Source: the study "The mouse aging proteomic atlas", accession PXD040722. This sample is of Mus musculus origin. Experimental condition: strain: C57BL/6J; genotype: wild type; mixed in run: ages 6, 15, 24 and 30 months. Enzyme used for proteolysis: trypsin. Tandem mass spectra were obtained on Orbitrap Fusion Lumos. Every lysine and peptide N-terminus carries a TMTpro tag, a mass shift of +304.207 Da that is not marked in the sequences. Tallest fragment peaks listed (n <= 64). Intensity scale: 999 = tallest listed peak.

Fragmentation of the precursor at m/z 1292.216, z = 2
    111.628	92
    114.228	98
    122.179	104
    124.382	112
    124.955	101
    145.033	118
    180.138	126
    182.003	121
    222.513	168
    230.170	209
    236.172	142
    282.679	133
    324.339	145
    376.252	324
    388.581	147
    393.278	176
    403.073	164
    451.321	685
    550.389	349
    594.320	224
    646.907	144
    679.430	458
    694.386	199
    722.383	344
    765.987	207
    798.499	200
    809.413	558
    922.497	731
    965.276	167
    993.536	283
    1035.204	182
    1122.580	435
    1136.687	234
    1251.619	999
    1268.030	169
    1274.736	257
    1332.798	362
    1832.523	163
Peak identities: 451.321: y1, 550.389: y2, 679.430: y3, 1136.687: y8, 1332.798: y10, 376.252: b1, 594.320: b2, 722.383: b3, 809.413: b4, 922.497: b5, 993.536: b6, 1122.580: b7, 1251.619: b8, 694.386: a3
Candidate: AW[+31.9898]QSLAEEPVSGTIVEVK
Assignment confidence: 0.90
Alternative assignments: none close
Modifications: dioxidation on W2 | Elemental formula: C103[13C]14H189N23[15N]4O37 | Bonds covered: 12 of 17 | Organism: Mus musculus